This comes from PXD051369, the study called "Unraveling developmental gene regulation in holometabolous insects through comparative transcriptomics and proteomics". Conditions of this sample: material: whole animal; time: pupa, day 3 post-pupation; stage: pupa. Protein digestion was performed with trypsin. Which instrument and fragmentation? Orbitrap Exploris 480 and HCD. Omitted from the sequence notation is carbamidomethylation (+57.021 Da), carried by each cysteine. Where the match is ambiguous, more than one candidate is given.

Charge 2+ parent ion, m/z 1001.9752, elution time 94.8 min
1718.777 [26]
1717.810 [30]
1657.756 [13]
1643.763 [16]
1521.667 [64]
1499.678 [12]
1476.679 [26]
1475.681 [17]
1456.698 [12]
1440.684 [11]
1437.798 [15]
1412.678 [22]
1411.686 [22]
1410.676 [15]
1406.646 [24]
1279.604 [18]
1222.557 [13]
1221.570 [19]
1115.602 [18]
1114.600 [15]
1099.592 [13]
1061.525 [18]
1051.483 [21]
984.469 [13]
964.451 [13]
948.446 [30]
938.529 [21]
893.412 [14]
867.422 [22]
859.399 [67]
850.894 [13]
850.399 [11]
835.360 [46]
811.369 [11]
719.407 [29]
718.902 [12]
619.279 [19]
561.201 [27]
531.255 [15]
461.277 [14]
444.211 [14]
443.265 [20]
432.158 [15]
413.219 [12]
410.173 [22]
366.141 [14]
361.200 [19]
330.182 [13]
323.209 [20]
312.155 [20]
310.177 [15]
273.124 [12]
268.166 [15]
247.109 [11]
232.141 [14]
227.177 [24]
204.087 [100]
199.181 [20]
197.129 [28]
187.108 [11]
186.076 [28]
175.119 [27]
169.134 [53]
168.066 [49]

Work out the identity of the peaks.
y1 175.119, b2 187.108, b3-H2O 268.166, internal-PVN[+0.9840] 312.155, y2 361.200, y4 619.279, y6 835.360, y14-H2O(2+) 850.399, y14-NH3(2+) 850.894, y14(2+) 859.399, y7 948.446, y8 1061.525, y9 1221.570, y11 1406.646, y12 1521.667

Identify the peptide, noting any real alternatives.
VSVPVN[+0.9840]GQCLITDEEWR
Est. probability: 90%
Also possible: none close

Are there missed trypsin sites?
No.